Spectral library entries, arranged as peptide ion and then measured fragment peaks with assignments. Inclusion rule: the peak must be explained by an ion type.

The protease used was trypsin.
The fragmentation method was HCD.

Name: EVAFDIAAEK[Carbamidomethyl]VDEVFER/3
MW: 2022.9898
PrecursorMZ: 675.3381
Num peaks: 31
143.081 5 AA internal
157.133 7 IA-CO internal
175.119 38 y1
185.128 9 IA internal
191.118 19 AF-CO internal
201.123 100 a2
211.108 10 b2-H2O
217.080 5 DE-CO internal
219.113 15 AF internal
226.118 5 y3++
229.118 31 b2
235.107 5 FD-CO internal
245.078 4 DE internal
263.101 15 FD internal
282.145 8 b3-H2O
300.155 15 b3
304.162 6 y2
334.140 33 AFD internal
434.201 4 y3-NH3
451.231 8 y3
539.780 7 y8++
550.301 11 y4
595.299 4 y9-H2O++
639.823 4 y10++
679.342 21 y5
794.371 26 y6
893.434 27 y7
1078.549 12 y8
1207.593 15 y9
1278.635 12 y10
1349.665 14 y11
How sure: 0.90